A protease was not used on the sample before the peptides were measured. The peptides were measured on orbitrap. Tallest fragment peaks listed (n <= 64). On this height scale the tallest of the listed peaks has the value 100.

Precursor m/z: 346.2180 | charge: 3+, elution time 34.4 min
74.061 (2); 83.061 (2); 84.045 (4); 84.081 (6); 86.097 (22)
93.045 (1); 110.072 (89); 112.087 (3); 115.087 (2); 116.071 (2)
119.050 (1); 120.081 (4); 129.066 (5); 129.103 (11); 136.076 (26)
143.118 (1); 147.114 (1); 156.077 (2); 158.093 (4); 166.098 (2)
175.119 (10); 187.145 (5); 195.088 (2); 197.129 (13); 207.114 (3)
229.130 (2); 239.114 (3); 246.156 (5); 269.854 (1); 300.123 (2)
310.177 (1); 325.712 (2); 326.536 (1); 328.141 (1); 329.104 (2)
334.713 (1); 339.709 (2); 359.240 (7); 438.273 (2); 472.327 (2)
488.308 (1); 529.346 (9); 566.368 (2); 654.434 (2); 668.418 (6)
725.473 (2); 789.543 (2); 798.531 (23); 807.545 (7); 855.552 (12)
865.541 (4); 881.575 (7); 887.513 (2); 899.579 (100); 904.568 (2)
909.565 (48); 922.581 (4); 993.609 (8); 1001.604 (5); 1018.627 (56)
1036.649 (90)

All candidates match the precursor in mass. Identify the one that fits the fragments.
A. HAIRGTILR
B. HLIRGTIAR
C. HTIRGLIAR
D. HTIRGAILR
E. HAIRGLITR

Option C. Looking at matched b and y ions, we get 2 for A, 5 for B, 9 for C, 6 for D and 2 for E.

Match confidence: very high
Peak identities:
74.061: imm. T
86.097: imm. L/I
110.072: imm. H
112.087: imm. R-17
158.093: y1-17
175.119: y1
229.130: y2-17
239.114: b2
246.156: y2
334.713: y6-17^2
339.709: b6^2
359.240: y3
472.327: y4
529.346: y5
668.418: y6-17
798.531: y7
881.575: y8-18
899.579: y8